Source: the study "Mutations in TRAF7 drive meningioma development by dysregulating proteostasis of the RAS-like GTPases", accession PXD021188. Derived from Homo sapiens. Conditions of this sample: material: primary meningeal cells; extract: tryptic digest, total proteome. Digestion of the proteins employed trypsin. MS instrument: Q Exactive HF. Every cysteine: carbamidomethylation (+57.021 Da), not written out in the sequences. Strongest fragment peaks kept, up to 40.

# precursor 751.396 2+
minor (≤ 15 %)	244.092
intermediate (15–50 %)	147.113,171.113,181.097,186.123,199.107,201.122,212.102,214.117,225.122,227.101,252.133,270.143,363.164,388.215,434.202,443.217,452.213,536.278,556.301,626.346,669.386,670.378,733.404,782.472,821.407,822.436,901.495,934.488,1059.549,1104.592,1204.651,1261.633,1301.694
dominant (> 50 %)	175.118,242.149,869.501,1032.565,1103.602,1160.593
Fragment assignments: 869.501 is y7, 1032.565 is y8, 1103.602 is y9, 175.118 is y1, 669.386 is y5, 181.097 is int PT-H2O, 782.472 is y6, 1204.651 is y10, 556.301 is y4, 199.107 is int PT, 171.113 is int PT-CO, 270.143 is a3, 443.217 is y3, 1301.694 is y11, 201.122 is int SL, 452.213 is b5-H2O
Candidate: EAPTAYSLLIMHR (99%)
PTMs: none | Chemical formula: C67H108N18O19S | Calculated mass: 1500.7759 Da | Backbone bonds with an ion: 10 of 12 | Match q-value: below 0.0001 | Source protein: Amidophosphoribosyltransferase (PPAT, Q06203) | Position in protein: 179-191